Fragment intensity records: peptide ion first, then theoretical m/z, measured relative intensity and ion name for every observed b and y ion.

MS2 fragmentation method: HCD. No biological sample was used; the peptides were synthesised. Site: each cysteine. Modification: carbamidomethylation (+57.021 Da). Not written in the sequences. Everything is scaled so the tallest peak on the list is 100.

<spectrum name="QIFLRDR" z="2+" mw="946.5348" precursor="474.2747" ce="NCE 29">
<mz>175.119 242.150 290.146 353.703 410.245 706.399 773.430</mz>
<h>100 17 8 8 8 25 58</h>
<ion>"y1" "b2" "y2" "y5(2+)" "y6(2+)" "y5" "b6"</ion>
</spectrum>

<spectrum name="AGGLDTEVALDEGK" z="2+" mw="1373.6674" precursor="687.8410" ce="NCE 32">
<mz>129.066 147.113 186.087 204.134 299.171 333.177 414.198 448.204 515.246 561.288 632.325 644.289 652.322 731.393 743.357 814.394 860.436 961.484 1076.511 1171.548 1189.595 1246.616 1303.638</mz>
<h>16 10 57 41 19 42 24 71 8 50 100 9 1 73 5 4 44 61 89 1 5 4 3</h>
<ion>"b2" "y1" "b3" "y2" "b4" "y3" "b5" "y4" "b6" "y5" "y6" "b7" "y13(2+)" "y7" "b8" "b9" "y8" "y9" "y10" "b12" "y11" "y12" "y13"</ion>
</spectrum>

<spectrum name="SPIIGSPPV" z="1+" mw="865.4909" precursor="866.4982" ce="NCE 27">
<mz>185.092 215.139 298.176 312.192 399.224 411.260 456.245 468.282 555.314 569.329 652.366</mz>
<h>2 4 9 100 5 6 2 6 21 4 4</h>
<ion>"b2" "y2" "b3" "y3" "y4" "b4" "y5" "b5" "b6" "y6" "b7"</ion>
</spectrum>

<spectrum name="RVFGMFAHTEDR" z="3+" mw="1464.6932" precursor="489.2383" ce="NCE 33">
<mz>175.119 256.177 290.146 329.151 364.670 403.245 419.188 438.204 460.267 473.739 520.236 524.263 532.235 588.785 591.307 605.769 646.298 655.303 657.295 728.332 738.376 809.413 875.401 1063.463 1210.531</mz>
<h>38 2 28 50 9 2 18 5 33 8 100 6 2 3 75 2 8 4 52 24 44 58 7 2 1</h>
<ion>"y1" "b2" "y2" "y5(2+)" "y6(2+)" "b3" "y3" "y7(2+)" "b4" "b8(2+)" "y4" "b9(2+)" "y9(2+)" "b10(2+)" "b5" "y10(2+)" "b11(2+)" "y11(2+)" "y5" "y6" "b6" "b7" "y7" "y9" "y10"</ion>
</spectrum>

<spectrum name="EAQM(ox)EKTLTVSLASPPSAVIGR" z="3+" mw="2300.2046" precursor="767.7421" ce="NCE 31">
<mz>175.119 232.140 329.146 345.224 350.211 398.737 442.253 444.293 476.181 515.330 524.753 574.287 602.362 605.224 617.803 674.345 699.415 709.863 796.468 834.366 883.500 947.450 954.537 1048.498 1067.621 1147.566 1154.653 1234.598</mz>
<h>8 4 2 3 10 61 4 3 2 4 5 2 3 3 10 2 34 1 100 4 66 6 42 7 7 4 8 4</h>
<ion>"y1" "y2" "b3" "y3" "y7(2+)" "y8(2+)" "y9(2+)" "y4" "b4" "y5" "b9(2+)" "b10(2+)" "y6" "b5" "b11(2+)" "b12(2+)" "y7" "b13(2+)" "y8" "b7" "y9" "b8" "y10" "b9" "y11" "b10" "y12" "b11"</ion>
</spectrum>

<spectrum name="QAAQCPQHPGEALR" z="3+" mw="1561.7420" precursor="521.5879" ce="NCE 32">
<mz>175.119 200.103 271.140 321.682 359.240 390.212 399.199 488.283 502.767 545.304 582.783 642.357 646.812 682.330 717.849 779.416 907.474 1004.527 1164.558</mz>
<h>9 20 12 21 7 13 3 2 34 11 25 100 2 11 4 25 3 15 2</h>
<ion>"y1" "b2" "b3" "y6(2+)" "y3" "y7(2+)" "b4" "y4" "y9(2+)" "y5" "y10(2+)" "y6" "y11(2+)" "y12(2+)" "y13(2+)" "y7" "y8" "y9" "y10"</ion>
</spectrum>